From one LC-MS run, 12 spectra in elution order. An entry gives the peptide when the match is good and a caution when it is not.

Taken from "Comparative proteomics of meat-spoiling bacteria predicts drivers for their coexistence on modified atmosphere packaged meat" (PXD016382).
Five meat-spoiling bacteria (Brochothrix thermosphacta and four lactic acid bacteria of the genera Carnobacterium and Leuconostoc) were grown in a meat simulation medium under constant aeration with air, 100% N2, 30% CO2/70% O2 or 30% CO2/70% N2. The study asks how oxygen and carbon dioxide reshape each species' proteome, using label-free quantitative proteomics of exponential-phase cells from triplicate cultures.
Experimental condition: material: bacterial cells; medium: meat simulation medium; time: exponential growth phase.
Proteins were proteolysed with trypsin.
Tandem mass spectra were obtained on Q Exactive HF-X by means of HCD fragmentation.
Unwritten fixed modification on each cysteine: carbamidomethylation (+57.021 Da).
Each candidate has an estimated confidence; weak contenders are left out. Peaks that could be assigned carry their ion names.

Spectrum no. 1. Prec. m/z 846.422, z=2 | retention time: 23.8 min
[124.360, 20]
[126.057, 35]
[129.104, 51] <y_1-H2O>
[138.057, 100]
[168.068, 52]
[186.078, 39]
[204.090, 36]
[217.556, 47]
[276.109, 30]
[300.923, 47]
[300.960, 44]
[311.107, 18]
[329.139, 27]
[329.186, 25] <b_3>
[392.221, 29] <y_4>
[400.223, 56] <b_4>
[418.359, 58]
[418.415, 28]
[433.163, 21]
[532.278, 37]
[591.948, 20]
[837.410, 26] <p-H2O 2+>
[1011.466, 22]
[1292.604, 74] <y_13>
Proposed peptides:
- KAEAPNATAETSEASSK (0.60)

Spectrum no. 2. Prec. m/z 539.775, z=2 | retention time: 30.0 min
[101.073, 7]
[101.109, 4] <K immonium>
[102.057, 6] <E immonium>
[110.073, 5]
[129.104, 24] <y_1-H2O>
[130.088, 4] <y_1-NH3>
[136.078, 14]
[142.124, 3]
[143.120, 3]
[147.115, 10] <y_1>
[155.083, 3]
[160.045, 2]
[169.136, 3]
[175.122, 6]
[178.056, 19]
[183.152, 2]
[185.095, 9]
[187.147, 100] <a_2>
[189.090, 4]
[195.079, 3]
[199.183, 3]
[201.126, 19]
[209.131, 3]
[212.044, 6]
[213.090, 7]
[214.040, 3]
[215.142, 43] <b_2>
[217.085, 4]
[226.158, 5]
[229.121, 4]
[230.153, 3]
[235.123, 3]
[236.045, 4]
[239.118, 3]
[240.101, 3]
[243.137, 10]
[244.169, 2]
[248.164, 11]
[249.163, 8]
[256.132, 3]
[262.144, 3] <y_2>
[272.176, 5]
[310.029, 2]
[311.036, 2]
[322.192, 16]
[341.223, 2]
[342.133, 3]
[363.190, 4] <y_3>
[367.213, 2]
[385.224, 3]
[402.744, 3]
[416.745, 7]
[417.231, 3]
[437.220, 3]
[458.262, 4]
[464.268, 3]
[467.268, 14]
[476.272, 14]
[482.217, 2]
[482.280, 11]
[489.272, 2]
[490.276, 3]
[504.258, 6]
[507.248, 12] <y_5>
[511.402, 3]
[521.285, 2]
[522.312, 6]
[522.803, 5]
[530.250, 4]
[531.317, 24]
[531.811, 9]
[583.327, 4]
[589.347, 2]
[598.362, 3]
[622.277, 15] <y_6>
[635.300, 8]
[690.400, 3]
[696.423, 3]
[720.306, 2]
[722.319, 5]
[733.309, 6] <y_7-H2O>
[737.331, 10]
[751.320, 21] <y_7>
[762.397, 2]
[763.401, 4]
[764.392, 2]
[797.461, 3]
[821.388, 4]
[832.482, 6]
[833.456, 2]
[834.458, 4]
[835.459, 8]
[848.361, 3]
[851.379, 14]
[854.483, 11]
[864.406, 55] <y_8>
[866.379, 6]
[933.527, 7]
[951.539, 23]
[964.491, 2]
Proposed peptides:
- TIIEDGSTDK (0.99)
Monoisotopic mass: 1077.5190 Da
Apparently also in the isolation window: DPENGEDFR/2 at m/z 539.73, with y_1 = 175.122, b_2 = 213.090, y_2 = 322.192, b_3 = 342.133, y_3 = 437.220, y_6 = 737.331, y_7 = 866.379

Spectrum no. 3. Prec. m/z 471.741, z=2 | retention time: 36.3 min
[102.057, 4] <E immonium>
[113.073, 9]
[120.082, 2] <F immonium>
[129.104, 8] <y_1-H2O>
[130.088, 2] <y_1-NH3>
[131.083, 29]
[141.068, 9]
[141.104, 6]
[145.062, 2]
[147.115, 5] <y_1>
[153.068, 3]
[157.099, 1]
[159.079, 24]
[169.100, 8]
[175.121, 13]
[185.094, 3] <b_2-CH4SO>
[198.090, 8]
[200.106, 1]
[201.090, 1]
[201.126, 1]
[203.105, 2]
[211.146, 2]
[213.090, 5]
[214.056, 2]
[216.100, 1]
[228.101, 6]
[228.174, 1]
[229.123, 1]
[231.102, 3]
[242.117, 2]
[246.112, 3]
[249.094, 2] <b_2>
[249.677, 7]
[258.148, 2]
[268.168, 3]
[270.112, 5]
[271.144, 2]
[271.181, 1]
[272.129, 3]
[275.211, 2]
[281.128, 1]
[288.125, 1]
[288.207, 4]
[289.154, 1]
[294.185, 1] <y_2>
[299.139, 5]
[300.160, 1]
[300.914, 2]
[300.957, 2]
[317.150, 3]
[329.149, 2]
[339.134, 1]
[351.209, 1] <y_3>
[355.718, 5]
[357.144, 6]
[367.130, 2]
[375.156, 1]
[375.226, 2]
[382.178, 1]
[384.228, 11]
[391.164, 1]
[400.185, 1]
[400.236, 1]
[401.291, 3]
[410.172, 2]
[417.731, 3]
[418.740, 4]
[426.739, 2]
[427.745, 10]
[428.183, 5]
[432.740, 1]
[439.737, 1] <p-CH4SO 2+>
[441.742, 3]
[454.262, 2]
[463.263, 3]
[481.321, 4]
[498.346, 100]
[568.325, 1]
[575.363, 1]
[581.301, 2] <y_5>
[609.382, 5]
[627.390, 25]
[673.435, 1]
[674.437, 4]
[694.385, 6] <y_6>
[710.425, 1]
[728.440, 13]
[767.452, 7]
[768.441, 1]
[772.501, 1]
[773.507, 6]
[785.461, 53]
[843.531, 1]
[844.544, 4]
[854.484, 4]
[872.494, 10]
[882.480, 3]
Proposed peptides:
- TM[+15.9949]LTEGFK (0.90)
Monoisotopic mass: 941.4528 Da
Apparently also in the isolation window: ASGTEPLLR/2 at m/z 472.27, with b_2 = 159.079, y_1 = 175.121, b_3 = 216.100, y_2 = 288.207, b_4 = 317.150, y_3 = 401.291, y_4 = 498.346, y_5 = 627.390, y_6 = 728.440, y_7 = 785.461, y_8 = 872.494

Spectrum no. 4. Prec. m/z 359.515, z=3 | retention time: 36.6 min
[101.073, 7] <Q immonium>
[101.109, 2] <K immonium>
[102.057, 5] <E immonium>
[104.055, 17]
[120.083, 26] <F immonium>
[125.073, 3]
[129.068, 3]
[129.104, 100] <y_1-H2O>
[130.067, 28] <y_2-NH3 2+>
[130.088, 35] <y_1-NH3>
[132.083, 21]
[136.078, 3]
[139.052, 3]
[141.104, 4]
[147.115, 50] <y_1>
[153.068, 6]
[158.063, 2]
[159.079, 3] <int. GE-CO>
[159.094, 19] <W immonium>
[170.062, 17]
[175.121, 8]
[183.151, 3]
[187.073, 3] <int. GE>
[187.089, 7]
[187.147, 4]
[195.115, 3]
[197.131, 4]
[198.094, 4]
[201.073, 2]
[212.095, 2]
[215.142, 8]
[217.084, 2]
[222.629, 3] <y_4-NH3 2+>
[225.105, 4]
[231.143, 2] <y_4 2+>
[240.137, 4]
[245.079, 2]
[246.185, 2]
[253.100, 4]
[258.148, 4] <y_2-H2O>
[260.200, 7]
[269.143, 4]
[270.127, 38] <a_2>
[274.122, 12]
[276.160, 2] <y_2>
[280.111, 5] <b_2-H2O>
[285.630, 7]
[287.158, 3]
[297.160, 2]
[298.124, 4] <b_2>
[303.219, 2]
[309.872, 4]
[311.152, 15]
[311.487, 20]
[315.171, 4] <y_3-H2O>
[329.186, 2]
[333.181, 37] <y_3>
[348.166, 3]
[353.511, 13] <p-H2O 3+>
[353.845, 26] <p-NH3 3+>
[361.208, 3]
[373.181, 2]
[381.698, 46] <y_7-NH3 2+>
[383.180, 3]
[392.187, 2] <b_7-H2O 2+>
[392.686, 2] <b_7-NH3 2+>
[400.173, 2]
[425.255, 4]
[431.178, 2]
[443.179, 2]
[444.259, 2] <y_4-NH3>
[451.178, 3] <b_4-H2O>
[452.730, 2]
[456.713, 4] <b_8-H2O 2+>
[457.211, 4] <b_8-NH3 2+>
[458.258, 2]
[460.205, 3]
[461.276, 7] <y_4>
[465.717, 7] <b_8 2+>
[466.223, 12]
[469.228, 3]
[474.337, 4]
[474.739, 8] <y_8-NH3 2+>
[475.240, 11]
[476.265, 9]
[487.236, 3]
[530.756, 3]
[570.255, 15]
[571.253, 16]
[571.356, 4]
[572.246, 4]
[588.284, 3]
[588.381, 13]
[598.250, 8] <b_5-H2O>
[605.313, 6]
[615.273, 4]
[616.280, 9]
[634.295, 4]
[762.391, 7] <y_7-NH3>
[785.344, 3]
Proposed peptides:
- [-17.0265]-QWNGFKGEK (0.99)
Monoisotopic mass: 1075.5087 Da

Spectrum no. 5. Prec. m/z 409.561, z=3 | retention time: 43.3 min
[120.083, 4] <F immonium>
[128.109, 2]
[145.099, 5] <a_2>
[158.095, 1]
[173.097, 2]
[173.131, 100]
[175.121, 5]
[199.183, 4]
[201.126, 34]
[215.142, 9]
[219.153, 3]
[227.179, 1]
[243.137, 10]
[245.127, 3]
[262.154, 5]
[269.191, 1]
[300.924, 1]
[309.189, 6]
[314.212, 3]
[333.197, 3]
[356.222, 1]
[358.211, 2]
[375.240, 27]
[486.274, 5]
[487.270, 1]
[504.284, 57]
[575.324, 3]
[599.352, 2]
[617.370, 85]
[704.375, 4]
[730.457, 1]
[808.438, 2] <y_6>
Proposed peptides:
- TAFVDYLNRK (0.60)

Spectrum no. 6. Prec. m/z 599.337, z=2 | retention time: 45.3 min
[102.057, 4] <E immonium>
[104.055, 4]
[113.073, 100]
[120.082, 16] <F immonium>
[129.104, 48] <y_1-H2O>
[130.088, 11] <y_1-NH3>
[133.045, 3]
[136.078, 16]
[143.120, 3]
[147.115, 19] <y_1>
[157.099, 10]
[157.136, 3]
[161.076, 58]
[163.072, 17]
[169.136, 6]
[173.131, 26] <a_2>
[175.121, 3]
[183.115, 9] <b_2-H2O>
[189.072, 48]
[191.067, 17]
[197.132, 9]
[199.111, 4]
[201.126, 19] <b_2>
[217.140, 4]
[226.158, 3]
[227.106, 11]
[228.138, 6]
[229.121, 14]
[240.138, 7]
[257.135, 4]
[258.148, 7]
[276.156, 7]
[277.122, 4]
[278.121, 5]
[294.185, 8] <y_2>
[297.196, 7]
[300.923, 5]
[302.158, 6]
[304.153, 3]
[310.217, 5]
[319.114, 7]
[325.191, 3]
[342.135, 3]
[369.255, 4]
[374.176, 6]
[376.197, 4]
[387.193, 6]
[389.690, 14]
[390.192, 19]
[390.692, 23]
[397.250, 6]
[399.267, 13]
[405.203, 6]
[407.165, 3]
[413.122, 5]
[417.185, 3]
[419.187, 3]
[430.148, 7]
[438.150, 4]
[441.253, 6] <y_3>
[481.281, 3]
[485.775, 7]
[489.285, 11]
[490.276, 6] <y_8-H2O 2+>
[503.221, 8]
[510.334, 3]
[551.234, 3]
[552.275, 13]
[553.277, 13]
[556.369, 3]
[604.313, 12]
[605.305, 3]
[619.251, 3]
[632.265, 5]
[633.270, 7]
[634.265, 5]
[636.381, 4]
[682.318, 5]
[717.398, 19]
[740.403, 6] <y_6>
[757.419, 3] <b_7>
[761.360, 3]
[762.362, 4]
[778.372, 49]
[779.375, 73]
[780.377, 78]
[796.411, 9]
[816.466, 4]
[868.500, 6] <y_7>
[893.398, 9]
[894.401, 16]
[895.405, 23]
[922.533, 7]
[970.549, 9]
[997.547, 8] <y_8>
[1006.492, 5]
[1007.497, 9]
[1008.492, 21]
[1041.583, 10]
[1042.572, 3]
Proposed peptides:
- SLEKDAIFFK (0.90)
Monoisotopic mass: 1196.6441 Da
Apparently also in the isolation window: GMLDPEFEEK/2 at m/z 597.78, with b_2 = 189.072, b_3 = 302.158, y_3 = 405.203, b_4 = 417.185, y_4 = 552.275, y_6 = 778.372, y_7 = 893.398

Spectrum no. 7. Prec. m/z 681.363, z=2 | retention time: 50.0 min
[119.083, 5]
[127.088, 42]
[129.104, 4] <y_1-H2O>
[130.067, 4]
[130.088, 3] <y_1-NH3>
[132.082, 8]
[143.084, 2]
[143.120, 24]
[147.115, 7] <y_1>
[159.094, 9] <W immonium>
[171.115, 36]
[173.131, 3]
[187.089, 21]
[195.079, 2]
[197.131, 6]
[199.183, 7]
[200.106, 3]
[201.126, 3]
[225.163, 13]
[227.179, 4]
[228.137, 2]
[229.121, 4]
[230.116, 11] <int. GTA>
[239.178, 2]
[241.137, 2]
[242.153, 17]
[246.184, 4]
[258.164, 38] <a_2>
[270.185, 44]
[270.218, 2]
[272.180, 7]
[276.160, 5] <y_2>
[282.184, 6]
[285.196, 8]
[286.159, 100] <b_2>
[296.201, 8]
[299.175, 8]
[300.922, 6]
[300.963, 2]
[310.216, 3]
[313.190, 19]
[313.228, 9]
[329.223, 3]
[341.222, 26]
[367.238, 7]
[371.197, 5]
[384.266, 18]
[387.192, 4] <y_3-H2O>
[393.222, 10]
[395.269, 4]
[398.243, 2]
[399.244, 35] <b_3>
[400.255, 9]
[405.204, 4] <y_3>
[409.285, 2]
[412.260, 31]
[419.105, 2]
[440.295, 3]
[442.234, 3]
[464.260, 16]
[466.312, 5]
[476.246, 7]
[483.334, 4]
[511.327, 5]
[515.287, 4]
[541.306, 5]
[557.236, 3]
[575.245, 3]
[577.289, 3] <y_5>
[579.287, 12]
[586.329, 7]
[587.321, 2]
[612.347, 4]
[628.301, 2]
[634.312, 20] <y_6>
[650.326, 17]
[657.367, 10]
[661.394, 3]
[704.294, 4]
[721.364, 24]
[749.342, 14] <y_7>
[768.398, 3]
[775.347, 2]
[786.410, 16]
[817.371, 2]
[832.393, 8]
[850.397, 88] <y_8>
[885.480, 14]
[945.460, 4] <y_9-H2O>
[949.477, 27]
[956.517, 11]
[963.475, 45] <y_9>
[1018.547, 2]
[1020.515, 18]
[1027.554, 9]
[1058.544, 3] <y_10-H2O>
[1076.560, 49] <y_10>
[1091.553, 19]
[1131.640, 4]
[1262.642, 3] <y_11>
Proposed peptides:
- VWLITDGTAEEK (0.99)
Monoisotopic mass: 1360.6874 Da
Apparently also in the isolation window: GLVAAVEAADAM[+15.9949]VK/2 at m/z 680.87, with b_2 = 171.115, y_2 = 246.184, b_3 = 270.185, b_4 = 341.222, y_3 = 393.222, b_5 = 412.260, y_4 = 464.260, b_6 = 511.327, y_5 = 579.287, y_6 = 650.326, y_7 = 721.364, y_9 = 949.477, y_10 = 1020.515, y_11 = 1091.553

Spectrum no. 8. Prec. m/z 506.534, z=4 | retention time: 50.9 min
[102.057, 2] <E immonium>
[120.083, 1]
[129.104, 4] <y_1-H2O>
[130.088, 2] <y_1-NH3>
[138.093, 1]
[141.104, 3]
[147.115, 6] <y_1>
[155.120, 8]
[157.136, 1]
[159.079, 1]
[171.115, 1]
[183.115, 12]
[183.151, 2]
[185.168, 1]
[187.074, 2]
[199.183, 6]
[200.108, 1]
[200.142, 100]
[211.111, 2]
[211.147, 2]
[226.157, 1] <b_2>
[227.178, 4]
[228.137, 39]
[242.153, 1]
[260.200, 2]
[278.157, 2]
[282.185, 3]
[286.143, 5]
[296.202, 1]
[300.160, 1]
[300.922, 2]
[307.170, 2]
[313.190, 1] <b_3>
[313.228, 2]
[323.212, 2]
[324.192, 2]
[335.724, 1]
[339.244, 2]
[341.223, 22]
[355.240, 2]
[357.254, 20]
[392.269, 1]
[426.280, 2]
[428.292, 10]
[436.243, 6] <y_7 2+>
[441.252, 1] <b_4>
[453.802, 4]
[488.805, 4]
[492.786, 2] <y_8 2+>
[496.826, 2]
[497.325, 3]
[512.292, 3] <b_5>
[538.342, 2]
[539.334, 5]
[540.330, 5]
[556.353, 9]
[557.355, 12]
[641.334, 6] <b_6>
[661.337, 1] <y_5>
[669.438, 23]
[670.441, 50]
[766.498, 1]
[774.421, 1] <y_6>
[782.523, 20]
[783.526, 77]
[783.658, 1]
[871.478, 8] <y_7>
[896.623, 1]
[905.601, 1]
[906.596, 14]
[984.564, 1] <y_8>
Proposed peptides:
- KPSQAEIDAVLPLVDYHK (0.90)
Monoisotopic mass: 2022.0786 Da
Apparently also in the isolation window: NLLLQAPLK/2 at m/z 505.33, with b_2 = 228.137, y_2 = 260.200, b_3 = 341.223, y_3 = 357.254, y_4 = 428.292, y_5 = 556.353, y_6 = 669.438, y_7 = 782.523

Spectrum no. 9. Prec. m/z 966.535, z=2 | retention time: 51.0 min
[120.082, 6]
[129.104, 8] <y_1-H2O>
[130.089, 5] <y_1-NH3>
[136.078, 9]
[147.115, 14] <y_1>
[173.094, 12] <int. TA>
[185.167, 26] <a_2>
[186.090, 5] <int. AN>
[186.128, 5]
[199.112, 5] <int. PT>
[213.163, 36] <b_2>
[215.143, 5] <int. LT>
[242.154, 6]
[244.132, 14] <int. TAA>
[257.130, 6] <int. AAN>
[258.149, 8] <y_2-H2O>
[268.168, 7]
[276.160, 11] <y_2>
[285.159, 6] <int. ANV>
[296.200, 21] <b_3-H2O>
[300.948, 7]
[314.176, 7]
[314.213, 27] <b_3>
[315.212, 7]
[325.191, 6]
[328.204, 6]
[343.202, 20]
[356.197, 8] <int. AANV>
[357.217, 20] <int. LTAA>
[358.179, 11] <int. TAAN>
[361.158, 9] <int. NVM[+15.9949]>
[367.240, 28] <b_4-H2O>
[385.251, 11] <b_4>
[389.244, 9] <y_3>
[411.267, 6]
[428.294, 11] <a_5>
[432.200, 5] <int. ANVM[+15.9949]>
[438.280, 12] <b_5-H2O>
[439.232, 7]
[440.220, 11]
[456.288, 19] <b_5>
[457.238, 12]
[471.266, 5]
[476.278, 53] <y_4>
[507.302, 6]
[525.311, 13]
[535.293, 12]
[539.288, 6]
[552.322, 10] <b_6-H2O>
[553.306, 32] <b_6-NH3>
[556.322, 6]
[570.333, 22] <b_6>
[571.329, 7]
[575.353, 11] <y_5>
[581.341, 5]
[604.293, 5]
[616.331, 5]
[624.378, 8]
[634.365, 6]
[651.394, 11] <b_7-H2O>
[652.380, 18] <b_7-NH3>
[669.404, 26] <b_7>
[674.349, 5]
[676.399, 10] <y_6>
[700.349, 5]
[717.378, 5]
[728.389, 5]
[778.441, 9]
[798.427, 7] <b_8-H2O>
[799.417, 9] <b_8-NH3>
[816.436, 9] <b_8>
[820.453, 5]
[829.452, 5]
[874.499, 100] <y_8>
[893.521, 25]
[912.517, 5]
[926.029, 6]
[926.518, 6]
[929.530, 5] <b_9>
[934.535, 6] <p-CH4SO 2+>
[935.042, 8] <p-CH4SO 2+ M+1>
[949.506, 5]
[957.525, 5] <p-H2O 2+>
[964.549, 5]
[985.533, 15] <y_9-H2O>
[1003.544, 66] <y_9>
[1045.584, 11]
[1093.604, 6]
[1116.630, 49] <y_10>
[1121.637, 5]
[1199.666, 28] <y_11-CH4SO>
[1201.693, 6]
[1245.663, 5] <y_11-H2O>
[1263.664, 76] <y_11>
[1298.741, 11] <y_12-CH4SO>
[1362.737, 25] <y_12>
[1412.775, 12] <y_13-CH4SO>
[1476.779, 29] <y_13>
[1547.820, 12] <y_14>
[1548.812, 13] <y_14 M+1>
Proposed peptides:
- VLTAANVM[+15.9949]IEPTTVSLEK (0.99)
Monoisotopic mass: 1931.0285 Da

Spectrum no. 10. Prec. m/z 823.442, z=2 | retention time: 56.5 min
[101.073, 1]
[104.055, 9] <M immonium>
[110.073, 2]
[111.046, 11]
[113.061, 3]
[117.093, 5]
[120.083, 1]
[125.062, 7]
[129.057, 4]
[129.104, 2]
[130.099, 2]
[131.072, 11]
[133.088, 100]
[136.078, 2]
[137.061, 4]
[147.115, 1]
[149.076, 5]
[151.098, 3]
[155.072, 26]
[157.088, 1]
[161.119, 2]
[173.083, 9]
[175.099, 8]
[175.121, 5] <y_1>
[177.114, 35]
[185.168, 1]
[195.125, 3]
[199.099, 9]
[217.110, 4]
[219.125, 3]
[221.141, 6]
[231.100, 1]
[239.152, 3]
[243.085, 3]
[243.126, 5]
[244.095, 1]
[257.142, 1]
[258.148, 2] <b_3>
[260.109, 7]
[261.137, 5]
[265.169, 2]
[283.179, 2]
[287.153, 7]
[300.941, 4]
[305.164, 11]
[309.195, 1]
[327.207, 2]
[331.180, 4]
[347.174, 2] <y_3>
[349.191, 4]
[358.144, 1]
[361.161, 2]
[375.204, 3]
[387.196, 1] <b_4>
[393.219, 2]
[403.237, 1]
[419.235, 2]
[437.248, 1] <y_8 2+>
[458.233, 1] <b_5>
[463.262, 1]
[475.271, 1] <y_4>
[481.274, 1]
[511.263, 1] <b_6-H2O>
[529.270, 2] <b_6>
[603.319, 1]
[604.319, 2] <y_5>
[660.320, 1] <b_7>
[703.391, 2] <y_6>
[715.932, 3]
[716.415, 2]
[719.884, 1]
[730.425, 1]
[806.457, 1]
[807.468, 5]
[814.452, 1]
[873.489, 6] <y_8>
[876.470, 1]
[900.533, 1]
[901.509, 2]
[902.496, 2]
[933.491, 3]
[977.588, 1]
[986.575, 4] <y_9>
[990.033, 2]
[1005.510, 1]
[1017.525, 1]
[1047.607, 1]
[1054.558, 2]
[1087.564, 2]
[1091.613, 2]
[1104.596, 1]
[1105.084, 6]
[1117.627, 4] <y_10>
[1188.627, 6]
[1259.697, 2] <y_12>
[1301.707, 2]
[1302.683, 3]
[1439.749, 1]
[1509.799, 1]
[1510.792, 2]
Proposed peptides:
- SGLEAAMLGLVEKGDR (0.90)
Monoisotopic mass: 1644.8505 Da

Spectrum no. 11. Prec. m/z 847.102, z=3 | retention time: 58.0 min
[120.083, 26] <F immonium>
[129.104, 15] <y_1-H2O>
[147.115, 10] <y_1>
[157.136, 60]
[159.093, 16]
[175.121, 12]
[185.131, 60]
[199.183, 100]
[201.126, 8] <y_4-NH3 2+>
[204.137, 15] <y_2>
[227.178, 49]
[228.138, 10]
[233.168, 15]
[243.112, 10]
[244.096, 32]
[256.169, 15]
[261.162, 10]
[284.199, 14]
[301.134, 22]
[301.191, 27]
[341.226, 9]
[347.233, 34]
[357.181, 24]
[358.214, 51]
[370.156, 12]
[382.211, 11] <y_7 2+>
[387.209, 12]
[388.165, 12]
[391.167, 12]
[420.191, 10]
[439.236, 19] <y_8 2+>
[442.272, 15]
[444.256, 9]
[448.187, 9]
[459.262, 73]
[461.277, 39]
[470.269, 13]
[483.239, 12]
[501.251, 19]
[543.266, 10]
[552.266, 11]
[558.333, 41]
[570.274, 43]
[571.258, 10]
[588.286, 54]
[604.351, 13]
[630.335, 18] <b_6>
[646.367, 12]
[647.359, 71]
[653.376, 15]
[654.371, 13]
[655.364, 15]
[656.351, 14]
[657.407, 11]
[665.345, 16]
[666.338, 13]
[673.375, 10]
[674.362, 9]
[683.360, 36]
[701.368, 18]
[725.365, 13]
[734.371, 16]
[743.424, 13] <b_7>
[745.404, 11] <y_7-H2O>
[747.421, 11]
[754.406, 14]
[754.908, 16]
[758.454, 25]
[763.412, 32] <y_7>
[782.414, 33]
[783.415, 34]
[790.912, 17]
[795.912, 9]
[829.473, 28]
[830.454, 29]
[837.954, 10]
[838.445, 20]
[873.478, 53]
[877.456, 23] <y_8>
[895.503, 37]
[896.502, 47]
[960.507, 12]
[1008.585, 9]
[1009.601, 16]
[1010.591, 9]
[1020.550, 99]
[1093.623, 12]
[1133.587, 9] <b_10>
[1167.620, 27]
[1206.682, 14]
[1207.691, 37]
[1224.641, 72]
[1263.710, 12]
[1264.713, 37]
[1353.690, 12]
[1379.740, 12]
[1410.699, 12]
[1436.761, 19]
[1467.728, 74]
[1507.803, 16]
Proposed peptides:
- GKEIAMIFQDPMTSLNPTM[+15.9949]TIGK (0.90)
Monoisotopic mass: 2538.2532 Da
Apparently also in the isolation window: LLGGEGFFDTVVTGPGK/2 at m/z 847.46, with b_2 = 227.178, b_3 = 284.199, y_3 = 301.191, y_4 = 358.214, y_5 = 459.262, b_5 = 470.269, y_6 = 558.333, b_7 = 674.362, y_8 = 758.454, y_9 = 873.478, y_10 = 1020.550, y_11 = 1167.620, y_12 = 1224.641, y_13 = 1353.690, y_14 = 1410.699, y_15 = 1467.728

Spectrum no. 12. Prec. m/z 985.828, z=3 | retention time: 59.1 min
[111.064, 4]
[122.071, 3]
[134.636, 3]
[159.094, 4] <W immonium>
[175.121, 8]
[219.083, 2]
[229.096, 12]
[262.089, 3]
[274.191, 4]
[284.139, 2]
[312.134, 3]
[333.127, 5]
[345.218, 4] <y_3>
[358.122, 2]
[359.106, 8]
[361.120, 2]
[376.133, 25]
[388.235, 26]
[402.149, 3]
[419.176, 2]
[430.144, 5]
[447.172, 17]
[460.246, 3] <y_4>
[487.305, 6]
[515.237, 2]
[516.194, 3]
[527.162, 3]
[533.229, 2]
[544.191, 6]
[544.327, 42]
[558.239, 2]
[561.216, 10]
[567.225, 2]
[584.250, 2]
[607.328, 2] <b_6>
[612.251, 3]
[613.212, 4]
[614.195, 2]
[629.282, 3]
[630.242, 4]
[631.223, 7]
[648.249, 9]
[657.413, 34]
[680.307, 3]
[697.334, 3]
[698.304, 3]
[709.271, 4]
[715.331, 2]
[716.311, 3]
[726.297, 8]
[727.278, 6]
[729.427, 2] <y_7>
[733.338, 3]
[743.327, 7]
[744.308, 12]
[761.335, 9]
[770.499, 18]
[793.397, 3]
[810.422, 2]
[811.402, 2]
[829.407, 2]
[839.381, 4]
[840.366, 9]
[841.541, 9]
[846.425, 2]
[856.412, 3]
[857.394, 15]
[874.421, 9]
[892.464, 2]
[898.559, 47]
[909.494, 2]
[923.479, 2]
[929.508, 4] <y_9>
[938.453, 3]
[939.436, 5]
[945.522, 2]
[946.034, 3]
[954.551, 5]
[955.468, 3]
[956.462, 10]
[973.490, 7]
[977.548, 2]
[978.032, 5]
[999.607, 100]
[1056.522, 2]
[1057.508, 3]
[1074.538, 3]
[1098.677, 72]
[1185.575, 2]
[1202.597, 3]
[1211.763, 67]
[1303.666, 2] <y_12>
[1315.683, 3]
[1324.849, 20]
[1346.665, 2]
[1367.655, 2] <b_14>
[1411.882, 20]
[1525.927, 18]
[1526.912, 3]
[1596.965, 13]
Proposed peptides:
- HVEAGIGFNAANGEWVNM[+15.9949]IEAGIVDPTK (0.85)
Monoisotopic mass: 2954.4233 Da
Apparently also in the isolation window: NNM[+15.9949]ANSLLVTGAILGVNVR/2 at m/z 986.55, with y_1 = 175.121, b_2 = 229.096, y_2 = 274.191, b_3 = 376.133, y_3 = 388.235, b_4 = 447.172, y_4 = 487.305, y_5 = 544.327, b_5 = 561.216, b_6 = 648.249, y_6 = 657.413, b_7 = 761.335, y_7 = 770.499, y_8 = 841.541, b_8 = 874.421, y_9 = 898.559, b_9 = 973.490, y_10 = 999.607, b_10 = 1074.538, y_11 = 1098.677, b_12 = 1202.597, y_12 = 1211.763, b_13 = 1315.683, y_13 = 1324.849, y_14 = 1411.882, y_15 = 1525.927, y_16 = 1596.965